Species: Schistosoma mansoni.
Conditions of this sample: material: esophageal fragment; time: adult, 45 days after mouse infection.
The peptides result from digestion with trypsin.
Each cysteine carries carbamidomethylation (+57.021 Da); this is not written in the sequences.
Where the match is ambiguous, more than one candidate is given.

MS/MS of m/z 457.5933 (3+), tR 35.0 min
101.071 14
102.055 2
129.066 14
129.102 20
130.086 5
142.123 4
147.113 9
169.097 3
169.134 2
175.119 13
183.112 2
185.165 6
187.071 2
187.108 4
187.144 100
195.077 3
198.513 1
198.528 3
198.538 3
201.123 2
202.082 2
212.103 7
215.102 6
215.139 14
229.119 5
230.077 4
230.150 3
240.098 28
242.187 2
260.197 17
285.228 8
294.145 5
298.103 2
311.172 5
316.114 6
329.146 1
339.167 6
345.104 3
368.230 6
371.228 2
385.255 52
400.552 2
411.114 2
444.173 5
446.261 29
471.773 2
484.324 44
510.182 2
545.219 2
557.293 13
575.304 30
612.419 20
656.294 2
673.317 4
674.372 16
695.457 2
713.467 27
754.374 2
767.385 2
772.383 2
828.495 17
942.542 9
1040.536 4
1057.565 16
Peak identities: 175.119 = y1, 385.255 = y3, 484.324 = y4, 612.419 = y5, 713.467 = y6, 828.495 = y7, 942.542 = y8, 471.773 = y8++, 1057.565 = y9, 215.139 = b2, 368.230 = y3-NH3, 695.457 = y6-H2O, 1040.536 = y9-NH3, 187.144 = a2, 187.108 = internal-VD-CO, 202.082 = internal-DN-CO, 215.102 = internal-VD, 230.077 = internal-DN, 230.150 = internal-TK, 329.146 = internal-VDN, 345.104 = internal-DND, 444.173 = internal-VDND
Likeliest peptide: TLVDNDTKVPLR
Reliability: 99%
Not ruled out: none in contention
Molecular formula: C59H103N17O20 | Calculated mass: 1369.7565 Da | Precursor mass error: +1.1 ppm | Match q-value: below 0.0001 | Protein match: NADH-cytochrome b5 reductase (G4LXR9) | Location: 38-49 | Organism: Schistosoma mansoni | Measured neutral mass: 1369.758 Da | Order taken from the database: T1-L2, P10-L11